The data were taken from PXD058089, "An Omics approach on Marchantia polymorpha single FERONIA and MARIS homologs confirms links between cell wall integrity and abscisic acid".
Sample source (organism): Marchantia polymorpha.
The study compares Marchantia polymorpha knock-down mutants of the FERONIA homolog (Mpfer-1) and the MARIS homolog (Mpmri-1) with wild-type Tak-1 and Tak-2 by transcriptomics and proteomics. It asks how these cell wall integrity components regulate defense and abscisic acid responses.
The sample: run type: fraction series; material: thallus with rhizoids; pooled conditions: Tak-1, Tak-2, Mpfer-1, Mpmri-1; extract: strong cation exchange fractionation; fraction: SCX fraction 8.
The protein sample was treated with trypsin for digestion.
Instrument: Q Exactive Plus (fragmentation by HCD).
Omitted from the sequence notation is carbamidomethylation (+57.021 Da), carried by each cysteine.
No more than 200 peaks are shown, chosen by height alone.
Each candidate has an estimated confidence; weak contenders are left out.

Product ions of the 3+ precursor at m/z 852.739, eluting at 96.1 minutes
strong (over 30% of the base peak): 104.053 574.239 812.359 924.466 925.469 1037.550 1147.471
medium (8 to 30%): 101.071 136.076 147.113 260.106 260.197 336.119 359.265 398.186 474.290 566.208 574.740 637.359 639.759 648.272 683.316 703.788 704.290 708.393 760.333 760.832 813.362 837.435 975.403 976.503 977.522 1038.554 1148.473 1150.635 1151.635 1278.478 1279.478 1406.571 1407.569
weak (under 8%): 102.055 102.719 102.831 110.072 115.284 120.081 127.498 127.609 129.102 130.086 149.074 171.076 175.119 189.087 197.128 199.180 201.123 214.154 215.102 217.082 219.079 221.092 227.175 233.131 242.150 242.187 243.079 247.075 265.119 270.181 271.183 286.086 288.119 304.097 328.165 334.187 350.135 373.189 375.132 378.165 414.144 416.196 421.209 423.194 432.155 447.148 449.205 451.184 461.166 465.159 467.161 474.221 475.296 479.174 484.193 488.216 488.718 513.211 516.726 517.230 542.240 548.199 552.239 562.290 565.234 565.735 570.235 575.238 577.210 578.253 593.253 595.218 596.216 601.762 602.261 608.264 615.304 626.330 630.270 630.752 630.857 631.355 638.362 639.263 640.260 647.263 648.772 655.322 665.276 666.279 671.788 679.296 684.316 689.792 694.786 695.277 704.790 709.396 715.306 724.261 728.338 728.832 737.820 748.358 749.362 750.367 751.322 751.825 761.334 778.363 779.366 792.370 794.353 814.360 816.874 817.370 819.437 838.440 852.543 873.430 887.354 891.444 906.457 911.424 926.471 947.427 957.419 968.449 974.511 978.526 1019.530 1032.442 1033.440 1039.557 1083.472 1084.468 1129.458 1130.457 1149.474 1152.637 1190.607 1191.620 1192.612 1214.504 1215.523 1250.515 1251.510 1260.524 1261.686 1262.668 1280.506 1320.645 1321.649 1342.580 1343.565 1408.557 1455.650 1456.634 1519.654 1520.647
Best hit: M[+15.9949]IHN[+0.9840]GIEYGDMQLISEAYDVLK (prob. 0.85); or MIH[+15.9949]N[+0.9840]GIEYGDMQLISEAYDVLK (prob. 0.15)
Calculated mass: 2555.1924 Da; Intensity explained: 79%; Bonds covered: 19 of 21; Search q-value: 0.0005; Protein match: 6-phosphogluconate dehydrogenase, decarboxylating (Mp_6g16320, A0AAF6BSN3); Position in protein: 189-210; Organism: Marchantia polymorpha; Neutral mass: 2555.195 Da; Order not shown by the fragments: M1-H3
Fragment annotation (first sequence): 101.07 = immonium Q, 102.06 = immonium E, 104.05 = immonium M, 110.07 = immonium H, 129.10 = y1-H2O, 130.09 = y1-NH3, 136.08 = immonium Y, 147.11 = y1, 189.09 = internal SE-CO, 197.13 = b2-CH4SO, 199.18 = internal LI-CO, 201.12 = internal IS, 214.15 = internal QL-CO, 215.10 = internal DV, 217.08 = internal SE, 219.08 = internal DM-CO, 221.09 = internal YG, 227.18 = internal LI, 233.13 = a2, 242.15 = internal QL, 242.19 = y2-H2O, 247.08 = internal DM, 260.11 = internal MQ, 260.20 = y2, 288.12 = internal SEA, 304.10 = internal GDM, 334.19 = b3-CH4SO, 336.12 = internal YGD, 350.14 = internal EYG, 359.27 = y3, 373.19 = internal MQL, 375.13 = internal DMQ, 378.17 = internal YDV, 398.19 = b3, 432.16 = internal GDMQ, 449.21 = internal AYDV, 451.18 = internal SEAY, 465.16 = internal EYGD, 467.16 = internal YGDM, 474.29 = y4, 475.30 = y4 isotope, 479.17 = internal EAYD, 488.22 = b8++, 488.72 = b8++ isotope, 513.21 = b4, 516.73 = b9++, 517.23 = b9++ isotope, 542.24 = a5, 565.23 = b10-H2O++, 565.74 = b10-H2O++ isotope, 570.24 = b5, 574.24 = b10++, 574.74 = b10++ isotope, 575.24 = b10++ 2nd isotope, 630.75 = b11-H2O++, 637.36 = y5, 638.36 = y5 isotope, 639.76 = b11++, 640.26 = b11++ isotope, 655.32 = a6, 683.32 = b6, 684.32 = b6 isotope, 694.79 = b12-H2O++, 695.28 = b12-NH3++, 703.79 = b12++, 704.29 = b12++ isotope, 704.79 = b12++ 2nd isotope, 708.39 = y6, 709.40 = y6 isotope, 748.36 = b7-CH4SO, 749.36 = b7-CH4SO isotope, 751.32 = b13-H2O++, 751.83 = b13-NH3++, 760.33 = b13++, 760.83 = b13++ isotope, 761.33 = b13++ 2nd isotope, 794.35 = b7-H2O, 812.36 = b7, 813.36 = b7 isotope, 814.36 = b7 2nd isotope, 816.87 = b14++, 817.37 = b14++ isotope, 837.44 = y7, 838.44 = y7 isotope, 906.46 = y8-H2O, 911.42 = b8-CH4SO, 924.47 = y8, 925.47 = y8 isotope, 926.47 = y8 2nd isotope, 957.42 = b8-H2O, 968.45 = b9-CH4SO, 1019.53 = y9-H2O, 1032.44 = b9, 1033.44 = b9 isotope, 1037.55 = y9, 1038.55 = y9 isotope, 1039.56 = y9 2nd isotope, 1083.47 = b10-CH4SO, 1084.47 = b10-CH4SO isotope, 1129.46 = b10-H2O, 1130.46 = b10-H2O isotope, 1147.47 = b10, 1148.47 = b10 isotope, 1149.47 = b10 2nd isotope, 1150.64 = y10, 1151.64 = y10 isotope, 1152.64 = y10 2nd isotope, 1342.58 = b12-CH4SO, 1406.57 = b12, 1407.57 = b12 isotope, 1455.65 = b13-CH4SO, 1519.65 = b13, 1520.65 = b13 isotope